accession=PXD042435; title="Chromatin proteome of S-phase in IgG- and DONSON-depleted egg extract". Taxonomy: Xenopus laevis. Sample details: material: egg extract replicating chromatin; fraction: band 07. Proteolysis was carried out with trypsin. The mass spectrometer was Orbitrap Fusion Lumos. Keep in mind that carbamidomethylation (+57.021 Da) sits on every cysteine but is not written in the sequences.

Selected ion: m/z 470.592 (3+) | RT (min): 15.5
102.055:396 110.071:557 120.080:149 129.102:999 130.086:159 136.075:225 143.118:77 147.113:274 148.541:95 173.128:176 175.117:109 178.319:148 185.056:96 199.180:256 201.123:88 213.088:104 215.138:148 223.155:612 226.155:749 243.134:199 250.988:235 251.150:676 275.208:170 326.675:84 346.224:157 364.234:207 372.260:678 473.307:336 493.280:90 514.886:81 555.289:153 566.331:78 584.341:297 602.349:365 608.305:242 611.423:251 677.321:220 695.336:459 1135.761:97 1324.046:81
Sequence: HIIEDSLETPKK
Certainty: 0.99
Other possibilities: none found
Formula: C62H104N16O21 | Matched intensity: 78% | Backbone bonds with an ion: 10 of 11 | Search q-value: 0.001 | Neutral mass: 1408.754 Da | Order taken from the database: H1-I2
What each peak is: 147.113 y1, 275.208 y2, 372.260 y3, 473.307 y4, 602.349 y5, 251.150 b2, 364.234 b3, 493.280 b4, 608.305 b5, 695.336 b6, 129.102 y1-H2O, 130.086 y1-NH3, 584.341 y5-H2O, 346.224 b3-H2O, 677.321 b6-H2O, 223.155 a2, 173.128 internal SL-CO, 201.123 internal SL, 215.138 internal IE-CO, 226.155 internal PK, 243.134 internal IE, 102.055 immonium E, 110.071 immonium H